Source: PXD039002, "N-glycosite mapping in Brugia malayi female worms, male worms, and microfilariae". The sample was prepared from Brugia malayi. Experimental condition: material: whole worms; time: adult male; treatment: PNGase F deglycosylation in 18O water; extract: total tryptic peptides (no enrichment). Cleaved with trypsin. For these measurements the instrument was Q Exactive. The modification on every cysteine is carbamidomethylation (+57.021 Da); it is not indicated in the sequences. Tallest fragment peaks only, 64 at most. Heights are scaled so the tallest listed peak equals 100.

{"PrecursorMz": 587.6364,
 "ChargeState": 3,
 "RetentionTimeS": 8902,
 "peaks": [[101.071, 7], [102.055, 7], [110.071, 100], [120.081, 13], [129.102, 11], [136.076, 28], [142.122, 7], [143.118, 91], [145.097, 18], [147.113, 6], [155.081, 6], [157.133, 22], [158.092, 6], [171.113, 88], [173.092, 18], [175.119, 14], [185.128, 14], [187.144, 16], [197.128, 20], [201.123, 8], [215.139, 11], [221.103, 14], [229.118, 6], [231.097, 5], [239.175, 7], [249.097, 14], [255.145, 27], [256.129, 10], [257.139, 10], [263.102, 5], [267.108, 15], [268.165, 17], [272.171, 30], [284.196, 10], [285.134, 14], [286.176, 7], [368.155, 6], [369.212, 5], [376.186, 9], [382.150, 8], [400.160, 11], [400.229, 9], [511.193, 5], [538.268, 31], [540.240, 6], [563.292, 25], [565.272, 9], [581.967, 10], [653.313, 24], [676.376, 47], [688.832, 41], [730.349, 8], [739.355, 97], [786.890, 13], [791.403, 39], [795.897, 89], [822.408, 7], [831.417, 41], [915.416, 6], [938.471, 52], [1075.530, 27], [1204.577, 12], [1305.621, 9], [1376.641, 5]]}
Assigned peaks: y1 +R at 175.119, y2 +P at 272.171, y3 +Q at 400.229, y4 +Y at 563.292, y5 +I at 676.376, y6 +D at 791.403, y7 +F at 938.471, y8 +H at 1075.530, y8 2+ at 538.268, y9 +E at 1204.577, y10 +T at 1305.621, y10 2+ at 653.313, y11 2+ +A at 688.832, y12 2+ +T at 739.355, y13 2+ +L at 795.897, y14 2+ +A at 831.417, b2 +VA at 171.113, b3 +L at 284.196, y1-NH3 at 158.092, y2-NH3 at 255.145, y12-H2O 2+ at 730.349, y13-H2O 2+ at 786.890, y14-H2O 2+ at 822.408, a2 at 143.118, int TA-CO at 145.097, int TA-H2O at 155.081, int AL-CO at 157.133, int TA at 173.092, int AL at 185.128, int LT-CO at 187.144, int LT-H2O at 197.128, int DI-CO at 201.123, int LT at 215.139, int DI at 229.118, int TE at 231.097, int EH-H2O at 249.097, int HF-CO at 257.139, int FD at 263.102, int EH at 267.108, int ALT-H2O at 268.165, int HF at 285.134, int ALT at 286.176, int TEH at 368.155, int FDI at 376.186, int HFD at 400.160, imm(Q) at 101.071, imm(E) at 102.055, imm(H) at 110.071, imm(F) at 120.081, imm(Y) at 136.076
What it could be:
1) VALTATEHFDIYQPR | 0.99
Matched intensity: 92%
Bond coverage: 14 of 14
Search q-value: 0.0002